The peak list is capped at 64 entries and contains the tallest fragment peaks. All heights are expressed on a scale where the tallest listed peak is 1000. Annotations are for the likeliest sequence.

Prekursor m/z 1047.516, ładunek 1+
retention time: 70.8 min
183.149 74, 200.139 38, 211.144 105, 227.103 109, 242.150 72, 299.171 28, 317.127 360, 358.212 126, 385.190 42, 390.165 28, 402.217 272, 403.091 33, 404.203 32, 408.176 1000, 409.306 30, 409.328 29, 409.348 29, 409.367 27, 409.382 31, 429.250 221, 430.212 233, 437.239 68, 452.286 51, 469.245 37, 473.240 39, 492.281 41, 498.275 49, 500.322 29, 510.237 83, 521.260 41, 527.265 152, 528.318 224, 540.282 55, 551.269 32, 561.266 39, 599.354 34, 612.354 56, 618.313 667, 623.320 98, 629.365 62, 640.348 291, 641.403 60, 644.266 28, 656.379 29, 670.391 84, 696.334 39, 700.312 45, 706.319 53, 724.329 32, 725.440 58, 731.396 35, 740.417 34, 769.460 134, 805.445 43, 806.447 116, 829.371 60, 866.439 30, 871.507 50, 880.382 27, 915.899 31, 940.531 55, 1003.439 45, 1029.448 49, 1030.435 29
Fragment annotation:
408.18	y3
618.31	y5
317.13	b3
640.35	b6
402.22	a4
430.21	b4
527.27	b5
227.10	internal-PE
211.14	internal-IP
623.32	b6-NH3
510.24	b5-NH3
183.15	internal-IP-CO
437.24	internal-PLPE
612.35	a6
521.26	y4
731.40	y6
866.44	b8
390.17	y3-H2O
299.17	internal-ANI
Rank 1: MANIPLPEY
Conf.: firm
Formula: C48H74N10O14S
Matched intensity: 60%
Protein match: Lysine-specific demethylase 3A (KDM3A, Q9Y4C1)
Protein positions: 1066-1074
Taxon: Homo sapiens
Precursor neutral mass: 1046.509 Da
Order taken from the database: M1-N3, P7-E8

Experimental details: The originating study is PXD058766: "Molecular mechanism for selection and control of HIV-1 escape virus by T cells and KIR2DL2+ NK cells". Species listed for the study: Homo sapiens and Human immunodeficiency virus 1. The sample: strain: CD4.221-C*12:02; material: B lymphoblastoid cells; treatment: HIV-1 NL4-3 PolV472A infection; genotype: virus Pol V472A mutant; time: 3 days post infection; extract: HLA class I peptides (W6/32 immunoprecipitation); fraction: odd fraction pool. Protease digestion: not performed. MS instrument: Q Exactive HF.